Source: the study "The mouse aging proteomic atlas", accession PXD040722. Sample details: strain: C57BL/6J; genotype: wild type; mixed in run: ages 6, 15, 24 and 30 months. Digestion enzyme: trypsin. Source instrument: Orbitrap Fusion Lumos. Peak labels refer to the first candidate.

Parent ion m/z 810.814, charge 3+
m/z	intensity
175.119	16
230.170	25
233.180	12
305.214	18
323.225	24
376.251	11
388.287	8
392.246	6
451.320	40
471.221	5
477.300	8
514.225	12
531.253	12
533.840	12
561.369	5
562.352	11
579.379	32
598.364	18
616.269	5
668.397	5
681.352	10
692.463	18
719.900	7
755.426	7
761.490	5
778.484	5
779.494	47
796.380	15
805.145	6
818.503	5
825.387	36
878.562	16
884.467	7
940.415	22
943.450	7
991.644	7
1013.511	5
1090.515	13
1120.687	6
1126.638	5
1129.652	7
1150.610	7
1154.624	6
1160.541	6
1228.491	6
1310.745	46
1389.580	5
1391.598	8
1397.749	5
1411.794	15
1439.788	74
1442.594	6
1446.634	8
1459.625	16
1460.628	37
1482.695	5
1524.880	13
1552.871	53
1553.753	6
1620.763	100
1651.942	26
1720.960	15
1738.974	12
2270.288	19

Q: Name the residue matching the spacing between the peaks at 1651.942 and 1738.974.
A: Peak-to-peak difference 87.032; matches serine (S), residue mass 87.032.

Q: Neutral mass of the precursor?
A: That works out to 2429.420 Da: (m/z − 1.00728) × 3.

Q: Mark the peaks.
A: 451.320 y1, 579.379 y2, 692.463 y3, 779.494 y4, 878.562 y5, 991.644 y6, 1120.687 y7, 392.246 b1, 477.300 b3^2+, 533.840 b4^2+, 598.364 b5^2+, 1310.745 b6, 1439.788 b7, 1552.871 b8, 1651.942 b9, 1738.974 b10, 561.369 y2-H2O, 562.352 y2-NH3, 761.490 y4-H2O, 1720.960 b10-H2O, 1411.794 a7, 1524.880 a8, 805.145 prec-NH3^3+, 305.214 intact tag

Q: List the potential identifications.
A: (tmtpro)-SK(tmtpro)Q(deam)LEDELVSLQK(tmtpro), probability 0.99